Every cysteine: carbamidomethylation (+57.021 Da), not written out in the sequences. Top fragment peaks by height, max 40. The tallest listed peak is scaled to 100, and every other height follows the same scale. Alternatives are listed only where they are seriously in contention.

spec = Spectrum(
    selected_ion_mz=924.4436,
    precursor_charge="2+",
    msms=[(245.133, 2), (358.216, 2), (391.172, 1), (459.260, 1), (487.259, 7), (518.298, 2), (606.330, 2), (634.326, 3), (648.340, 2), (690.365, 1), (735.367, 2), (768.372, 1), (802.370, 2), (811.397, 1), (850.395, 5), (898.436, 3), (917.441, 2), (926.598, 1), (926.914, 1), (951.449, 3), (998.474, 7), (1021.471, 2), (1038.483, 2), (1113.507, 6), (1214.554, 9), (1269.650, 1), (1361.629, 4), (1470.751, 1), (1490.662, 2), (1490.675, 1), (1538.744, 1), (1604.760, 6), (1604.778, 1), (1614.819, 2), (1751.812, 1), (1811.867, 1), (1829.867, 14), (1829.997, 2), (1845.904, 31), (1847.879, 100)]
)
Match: MLLEFTDTSYEEK[hydroxyisobutyryl]R
Confidence in the match: 85%
Alternative assignments: none
Molecular formula: C81H126N18O29S; Matched intensity: 67%; Bonds covered: 9 of 13; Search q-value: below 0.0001; Source protein: Glutathione S-transferase Mu 5 (Gstm5, P48774); Protein positions: 22-35; Protein's organism: Mus musculus; Measured neutral mass: 1846.873 Da
Peak identities: b2 245.133, b3 358.216, a4 459.260, b4 487.259, y3 518.298, a5 606.330, b5 634.326, b6 735.367, y12²⁺ 802.370, b7 850.395, b8 951.449, y7 998.474, b9 1038.483, y8 1113.507, y9 1214.554, y10 1361.629, y11 1490.662, precursor 1847.879

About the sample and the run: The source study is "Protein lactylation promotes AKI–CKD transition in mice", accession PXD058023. Derived from Mus musculus. Sample details: material: kidney. enzyme=trypsin. The instrument in this experiment was timsTOF Pro. Fragments with a clear isotope pattern were recalculated as singly charged ions.